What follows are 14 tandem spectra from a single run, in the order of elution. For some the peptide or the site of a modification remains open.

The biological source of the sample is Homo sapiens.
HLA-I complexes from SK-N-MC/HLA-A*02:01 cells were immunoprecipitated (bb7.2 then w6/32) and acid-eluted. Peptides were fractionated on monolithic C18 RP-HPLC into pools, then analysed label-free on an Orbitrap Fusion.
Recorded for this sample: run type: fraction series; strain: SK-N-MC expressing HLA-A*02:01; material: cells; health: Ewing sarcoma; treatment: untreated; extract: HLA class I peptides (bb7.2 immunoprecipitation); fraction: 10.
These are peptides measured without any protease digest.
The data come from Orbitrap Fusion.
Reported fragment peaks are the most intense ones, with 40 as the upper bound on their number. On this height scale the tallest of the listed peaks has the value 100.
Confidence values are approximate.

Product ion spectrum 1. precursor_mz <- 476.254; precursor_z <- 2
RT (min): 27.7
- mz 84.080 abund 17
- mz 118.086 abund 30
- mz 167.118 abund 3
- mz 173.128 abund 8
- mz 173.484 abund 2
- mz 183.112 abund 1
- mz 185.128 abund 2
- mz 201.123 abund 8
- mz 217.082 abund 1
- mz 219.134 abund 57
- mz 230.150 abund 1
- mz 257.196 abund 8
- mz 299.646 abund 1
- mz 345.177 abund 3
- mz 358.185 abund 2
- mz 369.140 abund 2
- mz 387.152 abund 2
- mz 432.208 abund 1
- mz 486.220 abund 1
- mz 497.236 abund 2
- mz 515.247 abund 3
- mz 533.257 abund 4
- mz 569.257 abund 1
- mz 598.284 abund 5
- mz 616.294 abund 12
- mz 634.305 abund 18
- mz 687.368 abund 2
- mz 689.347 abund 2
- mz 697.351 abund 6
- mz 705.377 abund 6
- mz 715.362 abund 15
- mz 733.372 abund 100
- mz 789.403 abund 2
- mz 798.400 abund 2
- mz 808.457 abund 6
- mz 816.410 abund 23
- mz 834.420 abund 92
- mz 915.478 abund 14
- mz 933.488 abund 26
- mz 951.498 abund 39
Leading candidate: KTDSTTVTV [0.99]
Intensity explained: 81%; Backbone bonds with an ion: 7 of 8; Order not shown by the fragments: K1-T2
Matched peaks: 84.08 (imm. K-NH3); 118.09 (y1); 201.12 (y2-H2O); 217.08 (internal TD); 219.13 (y2); 230.15 (b2); 345.18 (b3); 358.19 (b7-H2O++); 432.21 (b4); 515.25 (b5-H2O); 533.26 (b5); 616.29 (b6-H2O); 634.31 (b6); 705.38 (a7); 715.36 (b7-H2O); 733.37 (b7); 816.41 (b8-H2O); 834.42 (b8); 951.50 (parent)

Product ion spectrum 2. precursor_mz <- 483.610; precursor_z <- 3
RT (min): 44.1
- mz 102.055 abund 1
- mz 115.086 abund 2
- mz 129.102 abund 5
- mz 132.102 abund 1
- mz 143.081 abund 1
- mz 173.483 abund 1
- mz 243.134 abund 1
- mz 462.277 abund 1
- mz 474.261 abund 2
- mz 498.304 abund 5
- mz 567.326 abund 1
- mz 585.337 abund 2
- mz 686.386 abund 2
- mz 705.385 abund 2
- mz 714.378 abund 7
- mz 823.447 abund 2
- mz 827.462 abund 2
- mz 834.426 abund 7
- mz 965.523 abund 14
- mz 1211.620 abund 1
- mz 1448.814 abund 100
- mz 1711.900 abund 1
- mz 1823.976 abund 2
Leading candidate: RLLDSEIKIM(+15.99)KS [0.90]
Intensity explained: 74%; Backbone bonds with an ion: 4 of 11; Order not shown by the fragments: R1-D4, K8-S12
Matched peaks: 102.06 (imm. E); 462.28 (parent-CH4SO+++); 498.30 (b4); 567.33 (b5-H2O); 585.34 (b5); 686.39 (a6); 714.38 (b6); 827.46 (b7); 1448.81 (parent)

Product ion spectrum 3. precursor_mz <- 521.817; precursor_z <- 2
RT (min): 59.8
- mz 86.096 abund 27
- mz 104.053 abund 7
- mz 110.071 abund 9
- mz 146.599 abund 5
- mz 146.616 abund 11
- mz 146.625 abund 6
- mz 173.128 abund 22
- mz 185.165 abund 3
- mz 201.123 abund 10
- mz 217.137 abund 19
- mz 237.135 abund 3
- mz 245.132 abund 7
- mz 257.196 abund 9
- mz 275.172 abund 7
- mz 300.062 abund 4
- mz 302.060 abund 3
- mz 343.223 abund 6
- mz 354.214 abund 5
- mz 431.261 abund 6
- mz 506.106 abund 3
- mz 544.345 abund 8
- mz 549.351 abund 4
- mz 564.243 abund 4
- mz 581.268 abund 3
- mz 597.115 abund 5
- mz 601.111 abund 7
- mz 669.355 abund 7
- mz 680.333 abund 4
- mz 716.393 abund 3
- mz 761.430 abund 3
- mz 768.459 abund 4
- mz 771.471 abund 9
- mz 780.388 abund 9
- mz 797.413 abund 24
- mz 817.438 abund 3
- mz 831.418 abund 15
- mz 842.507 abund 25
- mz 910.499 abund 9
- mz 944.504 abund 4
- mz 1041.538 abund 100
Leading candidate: SLAGGIIGVKGA [0.90]
Intensity explained: 28%; Backbone bonds with an ion: 5 of 11; Order not shown by the fragments: S1-L2, G4-I6, G8-V9, K10-A12
Matched peaks: 86.10 (imm. L/I); 173.13 (a2); 201.12 (b2); 275.17 (y3); 431.26 (y5); 544.35 (y6); 768.46 (b9); 771.47 (y9); 842.51 (y10)

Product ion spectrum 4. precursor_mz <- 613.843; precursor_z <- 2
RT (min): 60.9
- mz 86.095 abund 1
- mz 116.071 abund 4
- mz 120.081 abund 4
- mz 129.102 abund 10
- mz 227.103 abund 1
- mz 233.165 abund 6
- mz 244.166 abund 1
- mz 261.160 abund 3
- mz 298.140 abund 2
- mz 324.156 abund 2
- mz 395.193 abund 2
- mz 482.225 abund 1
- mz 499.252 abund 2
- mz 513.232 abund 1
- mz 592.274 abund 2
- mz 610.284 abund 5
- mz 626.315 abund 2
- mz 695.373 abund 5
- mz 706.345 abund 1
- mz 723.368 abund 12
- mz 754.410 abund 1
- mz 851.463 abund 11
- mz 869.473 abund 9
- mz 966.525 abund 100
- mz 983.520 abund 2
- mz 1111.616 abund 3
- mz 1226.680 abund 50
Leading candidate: FLPPEASQLKP [0.90]
Intensity explained: 87%; Backbone bonds with an ion: 4 of 10; Order not shown by the fragments: F1-L2, P4-L9
Matched peaks: 86.10 (imm. L/I); 116.07 (y1); 120.08 (imm. F); 227.10 (internal PE); 233.17 (a2); 244.17 (y2); 261.16 (b2); 298.14 (internal PEA); 324.16 (internal PPE); 395.19 (internal PPEA); 482.23 (internal PPEAS); 513.23 (internal PEASQ); 610.28 (internal PPEASQ); 626.32 (internal PEASQL); 754.41 (y7-H2O); 851.46 (y8-H2O); 869.47 (y8); 966.53 (y9); 983.52 (b9); 1111.62 (b10); 1226.68 (parent)

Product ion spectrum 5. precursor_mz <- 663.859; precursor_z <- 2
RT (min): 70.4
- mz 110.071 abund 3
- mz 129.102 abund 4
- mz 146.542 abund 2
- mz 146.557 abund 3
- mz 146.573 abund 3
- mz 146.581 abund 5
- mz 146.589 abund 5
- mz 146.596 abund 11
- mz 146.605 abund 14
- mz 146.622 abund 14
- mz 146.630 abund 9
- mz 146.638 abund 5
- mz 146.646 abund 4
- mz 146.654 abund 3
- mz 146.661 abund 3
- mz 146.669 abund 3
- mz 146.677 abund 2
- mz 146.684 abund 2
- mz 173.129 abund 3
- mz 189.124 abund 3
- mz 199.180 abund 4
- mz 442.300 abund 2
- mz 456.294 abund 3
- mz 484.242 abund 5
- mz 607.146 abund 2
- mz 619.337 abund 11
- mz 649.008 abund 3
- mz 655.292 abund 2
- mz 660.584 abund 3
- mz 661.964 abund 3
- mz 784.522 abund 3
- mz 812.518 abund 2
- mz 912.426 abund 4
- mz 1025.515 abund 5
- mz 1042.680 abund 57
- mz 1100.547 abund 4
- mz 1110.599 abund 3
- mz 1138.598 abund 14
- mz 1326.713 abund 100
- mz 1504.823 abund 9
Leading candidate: LLADM(+15.99)AHISGLVA [0.90]
Intensity explained: 43%; Backbone bonds with an ion: 4 of 12; Order not shown by the fragments: A3-G10
Matched peaks: 110.07 (imm. H); 189.12 (y2); 199.18 (a2); 619.34 (b12++); 1025.52 (b10); 1100.55 (y11); 1110.60 (a11); 1138.60 (b11); 1326.71 (parent)

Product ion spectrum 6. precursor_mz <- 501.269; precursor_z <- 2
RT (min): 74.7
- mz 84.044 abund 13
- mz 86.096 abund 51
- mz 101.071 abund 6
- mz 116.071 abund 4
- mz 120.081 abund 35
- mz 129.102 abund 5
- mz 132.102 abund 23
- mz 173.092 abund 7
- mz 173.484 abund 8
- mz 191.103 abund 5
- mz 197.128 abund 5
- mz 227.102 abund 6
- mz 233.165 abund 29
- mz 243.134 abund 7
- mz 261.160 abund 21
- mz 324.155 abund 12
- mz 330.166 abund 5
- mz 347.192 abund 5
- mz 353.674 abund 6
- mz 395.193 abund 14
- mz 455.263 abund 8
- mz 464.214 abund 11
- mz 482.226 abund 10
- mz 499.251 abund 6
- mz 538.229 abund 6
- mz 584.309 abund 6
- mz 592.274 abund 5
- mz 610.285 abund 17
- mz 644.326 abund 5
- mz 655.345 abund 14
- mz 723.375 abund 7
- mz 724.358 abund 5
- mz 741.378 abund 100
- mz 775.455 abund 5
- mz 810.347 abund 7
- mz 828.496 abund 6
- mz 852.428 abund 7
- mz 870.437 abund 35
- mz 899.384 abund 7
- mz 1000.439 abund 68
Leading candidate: FLPPEASQL [0.99]
Intensity explained: 72%; Backbone bonds with an ion: 6 of 8; Order not shown by the fragments: F1-L2, S7-Q8
Matched peaks: 84.04 (imm. E-H2O); 86.10 (imm. L/I); 101.07 (imm. Q); 120.08 (imm. F); 132.10 (y1); 227.10 (internal PE); 233.17 (a2); 243.13 (y2-NH3); 261.16 (b2); 324.16 (internal PPE); 330.17 (y3-NH3); 347.19 (y3); 395.19 (internal PPEA); 455.26 (b4); 482.23 (internal PPEAS); 584.31 (b5); 610.29 (internal PPEASQ); 644.33 (y6); 655.35 (b6); 723.38 (y7-H2O); 741.38 (y7); 852.43 (b8-H2O); 870.44 (b8)

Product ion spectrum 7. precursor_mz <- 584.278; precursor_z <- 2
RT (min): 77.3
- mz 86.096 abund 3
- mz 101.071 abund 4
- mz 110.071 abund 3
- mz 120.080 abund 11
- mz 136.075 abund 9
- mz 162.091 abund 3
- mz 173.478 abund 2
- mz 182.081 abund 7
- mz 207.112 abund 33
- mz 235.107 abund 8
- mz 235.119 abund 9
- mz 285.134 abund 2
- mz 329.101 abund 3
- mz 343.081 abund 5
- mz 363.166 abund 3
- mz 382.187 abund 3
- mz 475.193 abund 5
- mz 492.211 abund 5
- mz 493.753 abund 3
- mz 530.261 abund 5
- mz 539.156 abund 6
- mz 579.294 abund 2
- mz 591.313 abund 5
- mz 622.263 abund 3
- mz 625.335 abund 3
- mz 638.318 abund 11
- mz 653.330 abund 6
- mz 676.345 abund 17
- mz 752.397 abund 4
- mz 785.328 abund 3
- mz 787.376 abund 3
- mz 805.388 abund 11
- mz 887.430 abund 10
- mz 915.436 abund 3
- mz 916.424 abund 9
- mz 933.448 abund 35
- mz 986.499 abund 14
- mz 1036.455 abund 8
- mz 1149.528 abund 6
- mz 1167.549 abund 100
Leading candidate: SFQEPHFYL [0.99]
Intensity explained: 73%; Backbone bonds with an ion: 5 of 8; Order not shown by the fragments: S1-F2, H6-Y8
Matched peaks: 86.10 (imm. L/I); 101.07 (imm. Q); 110.07 (imm. H); 120.08 (imm. F); 136.08 (imm. Y); 207.11 (a2); 235.11 (b2); 235.12 (internal PH); 285.13 (internal HF); 363.17 (b3); 382.19 (internal PHF); 492.21 (b4); 579.29 (y4); 676.35 (y5); 787.38 (y6-H2O); 805.39 (y6); 915.44 (y7-H2O); 916.42 (y7-NH3); 933.45 (y7); 1036.46 (b8); 1167.55 (parent)
Likely also present: YAPPTPPYVY, 2+, precursor 584.29. Ions: 182.08 (y1); 530.26 (b5); 638.32 (y5); 887.43 (b8); 986.50 (b9)

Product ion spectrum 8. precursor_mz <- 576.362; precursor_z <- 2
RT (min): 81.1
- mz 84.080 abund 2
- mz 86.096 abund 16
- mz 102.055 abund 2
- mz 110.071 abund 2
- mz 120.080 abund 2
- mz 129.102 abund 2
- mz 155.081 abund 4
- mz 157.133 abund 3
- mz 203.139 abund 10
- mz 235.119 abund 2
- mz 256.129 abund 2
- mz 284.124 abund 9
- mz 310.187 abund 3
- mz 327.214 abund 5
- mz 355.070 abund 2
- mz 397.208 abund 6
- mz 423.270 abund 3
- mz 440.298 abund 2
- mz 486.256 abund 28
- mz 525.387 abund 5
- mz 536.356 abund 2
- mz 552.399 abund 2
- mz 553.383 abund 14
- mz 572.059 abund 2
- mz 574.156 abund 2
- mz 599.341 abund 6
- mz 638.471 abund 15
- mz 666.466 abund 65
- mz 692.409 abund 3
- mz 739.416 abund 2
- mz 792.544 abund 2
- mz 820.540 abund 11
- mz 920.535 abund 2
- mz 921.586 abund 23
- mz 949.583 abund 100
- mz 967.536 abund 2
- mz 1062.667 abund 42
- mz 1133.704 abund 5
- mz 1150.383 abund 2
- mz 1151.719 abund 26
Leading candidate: AVRLLLPGELA [0.99]
Intensity explained: 91%; Backbone bonds with an ion: 7 of 10; Order not shown by the fragments: A1-R3, P7-G8
Matched peaks: 86.10 (imm. L/I); 102.06 (imm. E); 155.08 (internal PG); 203.14 (y2); 284.12 (internal PGE); 310.19 (b3-NH3); 327.21 (b3); 397.21 (internal LPGE); 423.27 (b4-NH3); 440.30 (b4); 486.26 (y5); 525.39 (a5); 536.36 (b5-NH3); 553.38 (b5); 599.34 (y6); 638.47 (a6); 666.47 (b6); 792.54 (a8); 820.54 (b8); 921.59 (a9); 949.58 (b9); 1062.67 (b10); 1151.72 (parent)

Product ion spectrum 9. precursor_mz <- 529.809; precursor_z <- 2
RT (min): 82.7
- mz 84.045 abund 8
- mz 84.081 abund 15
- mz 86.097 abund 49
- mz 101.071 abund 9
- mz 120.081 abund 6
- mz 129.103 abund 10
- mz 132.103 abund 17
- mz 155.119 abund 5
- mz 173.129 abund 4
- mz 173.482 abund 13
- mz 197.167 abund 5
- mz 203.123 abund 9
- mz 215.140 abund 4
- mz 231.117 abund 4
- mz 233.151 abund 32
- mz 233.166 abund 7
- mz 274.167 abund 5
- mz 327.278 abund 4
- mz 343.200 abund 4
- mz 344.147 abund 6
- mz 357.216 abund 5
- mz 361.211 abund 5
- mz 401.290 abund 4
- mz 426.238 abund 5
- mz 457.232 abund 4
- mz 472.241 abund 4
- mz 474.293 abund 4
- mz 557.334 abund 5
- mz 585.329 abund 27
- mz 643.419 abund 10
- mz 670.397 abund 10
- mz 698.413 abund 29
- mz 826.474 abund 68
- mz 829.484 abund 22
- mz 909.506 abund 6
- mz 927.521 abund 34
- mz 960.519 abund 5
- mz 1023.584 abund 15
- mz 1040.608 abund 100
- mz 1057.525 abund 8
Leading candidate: KIDDILQTL [0.99]
Intensity explained: 57%; Backbone bonds with an ion: 6 of 8; Order not shown by the fragments: K1-D3
Matched peaks: 84.05 (imm. Q-NH3); 84.08 (imm. K-NH3); 86.10 (imm. L/I); 101.07 (imm. Q); 132.10 (y1); 215.14 (y2-H2O); 233.15 (y2); 343.20 (y3-H2O); 344.15 (internal IDD); 357.22 (b3); 361.21 (y3); 457.23 (internal IDDI); 472.24 (b4); 474.29 (y4); 557.33 (a5); 585.33 (b5); 698.41 (b6); 826.47 (b7); 909.51 (b8-H2O); 927.52 (b8)

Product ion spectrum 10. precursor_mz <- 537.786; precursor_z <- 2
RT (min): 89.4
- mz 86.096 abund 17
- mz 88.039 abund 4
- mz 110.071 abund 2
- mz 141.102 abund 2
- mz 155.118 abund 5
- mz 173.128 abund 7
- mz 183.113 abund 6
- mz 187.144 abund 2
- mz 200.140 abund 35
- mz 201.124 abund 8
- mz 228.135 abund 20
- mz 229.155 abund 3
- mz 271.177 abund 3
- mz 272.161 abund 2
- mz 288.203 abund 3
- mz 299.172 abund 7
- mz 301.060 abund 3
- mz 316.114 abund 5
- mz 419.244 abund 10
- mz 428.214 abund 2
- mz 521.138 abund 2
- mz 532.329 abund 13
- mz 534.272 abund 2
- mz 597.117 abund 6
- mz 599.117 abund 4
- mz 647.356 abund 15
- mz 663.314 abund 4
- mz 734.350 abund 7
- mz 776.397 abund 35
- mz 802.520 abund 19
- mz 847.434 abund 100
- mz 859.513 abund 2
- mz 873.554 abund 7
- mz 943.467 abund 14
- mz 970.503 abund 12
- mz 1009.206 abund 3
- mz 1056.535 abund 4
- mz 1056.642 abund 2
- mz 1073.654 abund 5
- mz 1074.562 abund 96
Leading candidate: NLAEDIMRL [0.99]
Intensity explained: 76%; Backbone bonds with an ion: 7 of 8; Order not shown by the fragments: N1-L2
Matched peaks: 86.10 (imm. L/I); 88.04 (imm. D); 200.14 (a2); 228.14 (b2); 271.18 (a3); 288.20 (y2); 299.17 (b3); 316.11 (internal AED); 419.24 (y3); 428.21 (b4); 532.33 (y4); 647.36 (y5); 776.40 (y6); 847.43 (y7); 943.47 (b8); 1074.56 (parent)

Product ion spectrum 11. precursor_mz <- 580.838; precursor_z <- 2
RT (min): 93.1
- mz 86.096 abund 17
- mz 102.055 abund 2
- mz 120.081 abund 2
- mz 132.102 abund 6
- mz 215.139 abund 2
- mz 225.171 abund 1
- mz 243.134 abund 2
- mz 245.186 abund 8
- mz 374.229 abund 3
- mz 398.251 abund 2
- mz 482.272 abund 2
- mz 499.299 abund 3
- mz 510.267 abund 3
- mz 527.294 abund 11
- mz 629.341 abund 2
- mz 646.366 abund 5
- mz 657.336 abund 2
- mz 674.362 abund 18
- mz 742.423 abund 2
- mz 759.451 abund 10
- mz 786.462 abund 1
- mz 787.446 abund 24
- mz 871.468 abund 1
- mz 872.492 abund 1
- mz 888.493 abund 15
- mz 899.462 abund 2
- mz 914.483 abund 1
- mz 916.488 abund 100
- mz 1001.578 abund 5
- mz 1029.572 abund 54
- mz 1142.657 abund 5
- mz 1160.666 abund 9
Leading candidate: RIQEFIELI [0.95] / LERQFLELL [0.05]
More than one sequence is compatible with the scan.
Intensity explained: 95%; Backbone bonds with an ion: 6 of 8; Order not shown by the fragments: R1-Q3
Matched peaks under the best match: 86.10 (imm. L/I); 102.06 (imm. E); 120.08 (imm. F); 132.10 (y1); 215.14 (internal IE-CO); 243.13 (internal IE); 245.19 (y2); 374.23 (y3); 398.25 (b3); 499.30 (a4); 510.27 (b4-NH3); 527.29 (b4); 646.37 (a5); 657.34 (b5-NH3); 674.36 (b5); 759.45 (a6); 787.45 (b6); 888.49 (a7); 899.46 (b7-NH3); 916.49 (b7); 1001.58 (a8); 1029.57 (b8); 1160.67 (parent)

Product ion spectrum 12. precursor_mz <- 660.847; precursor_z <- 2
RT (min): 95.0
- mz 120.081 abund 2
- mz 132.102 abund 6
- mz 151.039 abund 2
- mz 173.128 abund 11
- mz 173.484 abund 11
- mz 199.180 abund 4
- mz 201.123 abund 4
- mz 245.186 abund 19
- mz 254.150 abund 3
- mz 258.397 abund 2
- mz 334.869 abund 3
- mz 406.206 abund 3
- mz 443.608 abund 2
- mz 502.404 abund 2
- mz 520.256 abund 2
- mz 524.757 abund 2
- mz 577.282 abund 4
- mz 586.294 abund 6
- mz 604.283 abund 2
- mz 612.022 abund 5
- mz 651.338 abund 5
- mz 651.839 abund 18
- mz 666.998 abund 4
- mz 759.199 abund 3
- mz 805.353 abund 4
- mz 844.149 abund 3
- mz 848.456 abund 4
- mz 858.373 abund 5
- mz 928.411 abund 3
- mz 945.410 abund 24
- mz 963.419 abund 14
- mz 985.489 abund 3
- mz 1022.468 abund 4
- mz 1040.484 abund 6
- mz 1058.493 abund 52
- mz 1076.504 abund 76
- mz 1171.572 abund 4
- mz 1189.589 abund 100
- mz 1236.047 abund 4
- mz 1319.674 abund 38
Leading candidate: SLGGGTGSGMGTLLI [0.65] / SLGGGTGSGMGTLLL [0.25]
I/L variants: identical fragment masses.
Matched peaks under the best match: 132.10 (y1); 173.13 (a2); 201.12 (b2); 245.19 (y2); 651.84 (parent-H2O++); 805.35 (b10); 848.46 (y9); 945.41 (b12-H2O); 963.42 (b12); 1058.49 (b13-H2O); 1076.50 (b13); 1171.57 (b14-H2O); 1189.59 (b14)

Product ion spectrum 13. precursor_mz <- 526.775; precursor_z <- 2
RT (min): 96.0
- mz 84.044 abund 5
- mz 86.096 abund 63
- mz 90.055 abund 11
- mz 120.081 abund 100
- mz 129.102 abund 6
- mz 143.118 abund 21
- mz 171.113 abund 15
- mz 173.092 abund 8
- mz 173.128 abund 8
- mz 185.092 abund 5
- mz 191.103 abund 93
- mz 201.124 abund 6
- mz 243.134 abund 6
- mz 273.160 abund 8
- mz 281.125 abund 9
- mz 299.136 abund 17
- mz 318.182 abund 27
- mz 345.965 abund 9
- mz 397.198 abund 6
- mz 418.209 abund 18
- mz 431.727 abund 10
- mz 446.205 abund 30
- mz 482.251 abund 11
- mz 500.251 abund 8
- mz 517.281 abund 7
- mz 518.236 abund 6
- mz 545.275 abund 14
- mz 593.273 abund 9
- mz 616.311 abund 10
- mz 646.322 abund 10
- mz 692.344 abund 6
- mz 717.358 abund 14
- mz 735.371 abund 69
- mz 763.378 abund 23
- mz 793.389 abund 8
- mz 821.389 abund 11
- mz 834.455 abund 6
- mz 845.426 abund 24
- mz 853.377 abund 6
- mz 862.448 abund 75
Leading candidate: GLFPSNFVTA [0.99]
Intensity explained: 83%; Backbone bonds with an ion: 6 of 9; Order not shown by the fragments: G1-L2, P4-N6
Matched peaks: 86.10 (imm. L/I); 90.06 (y1); 120.08 (imm. F); 143.12 (a2); 171.11 (b2); 173.09 (y2-H2O); 173.13 (internal VT-CO); 185.09 (internal PS); 191.10 (y2); 201.12 (internal VT); 281.13 (internal PSN-H2O); 299.14 (internal PSN); 318.18 (b3); 446.21 (internal FPSN); 545.28 (internal PSNFV); 616.31 (b6); 646.32 (internal PSNFVT); 717.36 (y7-H2O); 735.37 (y7); 763.38 (b7); 834.46 (a8); 845.43 (b8-NH3); 862.45 (b8)

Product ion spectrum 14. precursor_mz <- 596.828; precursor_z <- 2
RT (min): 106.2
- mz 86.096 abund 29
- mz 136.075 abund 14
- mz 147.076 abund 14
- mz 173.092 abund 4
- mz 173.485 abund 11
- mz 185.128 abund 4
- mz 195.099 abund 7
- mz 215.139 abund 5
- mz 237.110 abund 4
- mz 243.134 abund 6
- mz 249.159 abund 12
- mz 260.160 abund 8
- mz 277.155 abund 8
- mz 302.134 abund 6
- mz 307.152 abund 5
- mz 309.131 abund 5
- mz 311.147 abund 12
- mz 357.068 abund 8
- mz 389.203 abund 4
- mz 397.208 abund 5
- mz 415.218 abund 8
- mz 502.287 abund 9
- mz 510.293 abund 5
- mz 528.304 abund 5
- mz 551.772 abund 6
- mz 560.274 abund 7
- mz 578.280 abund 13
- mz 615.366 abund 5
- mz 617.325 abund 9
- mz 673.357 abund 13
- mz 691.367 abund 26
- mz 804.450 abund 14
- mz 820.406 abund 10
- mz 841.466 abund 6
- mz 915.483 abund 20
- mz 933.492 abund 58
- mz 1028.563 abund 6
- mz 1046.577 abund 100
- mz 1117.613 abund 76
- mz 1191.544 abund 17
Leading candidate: YLTAEILELAG [0.99]
Intensity explained: 80%; Backbone bonds with an ion: 7 of 10; Order not shown by the fragments: Y1-L2, T3-E5
Matched peaks: 86.10 (imm. L/I); 136.08 (imm. Y); 147.08 (y2); 173.09 (internal TA); 185.13 (internal LA); 215.14 (internal LT); 243.13 (internal EI); 249.16 (a2); 260.16 (y3); 277.16 (b2); 302.13 (internal TAE); 389.20 (y4); 415.22 (internal LTAE); 502.29 (y5); 560.27 (b5-H2O); 578.28 (b5); 615.37 (y6); 673.36 (b6-H2O); 691.37 (b6); 804.45 (b7); 915.48 (b8-H2O); 933.49 (b8); 1028.56 (b9-H2O); 1046.58 (b9); 1117.61 (b10)